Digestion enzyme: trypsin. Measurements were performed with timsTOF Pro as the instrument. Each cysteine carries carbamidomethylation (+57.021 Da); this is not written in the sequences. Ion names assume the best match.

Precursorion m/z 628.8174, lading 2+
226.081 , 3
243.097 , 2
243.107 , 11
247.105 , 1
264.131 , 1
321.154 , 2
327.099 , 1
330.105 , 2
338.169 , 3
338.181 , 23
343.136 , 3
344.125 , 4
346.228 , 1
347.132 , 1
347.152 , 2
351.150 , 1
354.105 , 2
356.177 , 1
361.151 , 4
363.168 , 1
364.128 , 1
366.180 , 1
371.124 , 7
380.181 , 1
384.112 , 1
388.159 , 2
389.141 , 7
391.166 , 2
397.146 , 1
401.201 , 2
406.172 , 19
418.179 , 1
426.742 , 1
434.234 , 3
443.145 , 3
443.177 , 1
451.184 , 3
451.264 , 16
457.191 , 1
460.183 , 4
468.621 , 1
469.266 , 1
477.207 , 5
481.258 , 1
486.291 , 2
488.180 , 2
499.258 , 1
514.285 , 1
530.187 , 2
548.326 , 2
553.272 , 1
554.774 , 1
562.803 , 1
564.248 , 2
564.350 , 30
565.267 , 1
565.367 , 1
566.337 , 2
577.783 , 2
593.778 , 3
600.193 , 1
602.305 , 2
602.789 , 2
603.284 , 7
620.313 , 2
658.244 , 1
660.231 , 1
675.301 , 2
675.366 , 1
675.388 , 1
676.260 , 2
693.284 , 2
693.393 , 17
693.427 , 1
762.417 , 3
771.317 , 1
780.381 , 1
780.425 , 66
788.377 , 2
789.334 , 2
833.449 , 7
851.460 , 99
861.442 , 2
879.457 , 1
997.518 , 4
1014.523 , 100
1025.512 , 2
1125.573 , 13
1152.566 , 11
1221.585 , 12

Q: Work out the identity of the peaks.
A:
| m/z | ion |
|---|---|
| 338.181 | y(2)+ |
| 451.264 | y(3)+ |
| 564.350 | y(4)+ |
| 693.393 | y(5)+ |
| 780.425 | y(6)+ |
| 851.460 | y(7)+ |
| 1014.523 | y(8)+ |
| 243.107 | b(2)+ |
| 406.172 | b(3)+ |
| 477.207 | b(4)+ |
| 693.284 | b(6)+ |
| 321.154 | y(2)-NH3+ |
| 434.234 | y(3)-NH3+ |
| 675.388 | y(5)-H2O+ |
| 762.417 | y(6)-H2O+ |
| 833.449 | y(7)-H2O+ |
| 499.258 | y(8)-NH3++ |
| 226.081 | b(2)-NH3+ |
| 388.159 | b(3)-H2O+ |
| 389.141 | b(3)-NH3+ |
| 460.183 | b(4)-NH3+ |
| 676.260 | b(6)-NH3+ |
| 789.334 | b(7)-NH3+ |
| 363.168 | internal-QYA |
| 401.201 | internal-ASEL |
| 451.184 | internal-YASE |

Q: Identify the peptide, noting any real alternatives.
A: NQYASELIYR (firm)